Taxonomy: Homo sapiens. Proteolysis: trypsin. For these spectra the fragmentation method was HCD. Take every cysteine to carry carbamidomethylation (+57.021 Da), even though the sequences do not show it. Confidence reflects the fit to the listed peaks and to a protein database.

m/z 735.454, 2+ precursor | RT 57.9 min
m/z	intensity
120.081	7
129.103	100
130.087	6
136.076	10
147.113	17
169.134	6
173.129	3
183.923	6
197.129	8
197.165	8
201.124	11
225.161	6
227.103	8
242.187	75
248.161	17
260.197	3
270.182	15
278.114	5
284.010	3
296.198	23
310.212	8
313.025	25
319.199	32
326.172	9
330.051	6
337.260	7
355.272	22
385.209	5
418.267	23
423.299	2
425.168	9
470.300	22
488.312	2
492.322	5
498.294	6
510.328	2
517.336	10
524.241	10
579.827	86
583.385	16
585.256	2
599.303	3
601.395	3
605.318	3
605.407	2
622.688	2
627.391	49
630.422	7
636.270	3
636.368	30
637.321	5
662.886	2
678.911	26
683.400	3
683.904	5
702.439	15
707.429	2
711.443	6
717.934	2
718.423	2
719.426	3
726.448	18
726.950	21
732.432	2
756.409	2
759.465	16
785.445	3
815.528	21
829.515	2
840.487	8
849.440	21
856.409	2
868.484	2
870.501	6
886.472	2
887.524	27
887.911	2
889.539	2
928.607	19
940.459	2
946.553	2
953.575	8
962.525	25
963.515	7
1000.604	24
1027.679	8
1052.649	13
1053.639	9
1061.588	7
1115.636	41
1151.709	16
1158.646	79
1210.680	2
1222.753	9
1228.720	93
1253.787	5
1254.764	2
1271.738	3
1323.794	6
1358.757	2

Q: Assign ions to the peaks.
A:
ion	m/z
y1	147.113
y2	248.161
y3	319.199
y4	418.267
y5	517.336
y6	630.422
y7	759.465
y8	887.524
y9	1000.604
y10	1115.636
y11	1228.720
y12^2	678.911
b2	242.187
b3	355.272
b4	470.300
b5	583.385
b6	711.443
b7	840.487
b8	953.575
b9	1052.649
b10	1151.709
b11	1222.753
b12	1323.794
y1-18	129.103
y1-17	130.087
y8-17	870.501
b2-17	225.161
b3-18	337.260
parent-18^2	726.448
int. VVA	270.182
parent-18^2 M+1	726.950

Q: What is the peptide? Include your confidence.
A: {"LKLDLQELVVATK": "high"}

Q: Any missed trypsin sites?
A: 1, C-terminal to K2.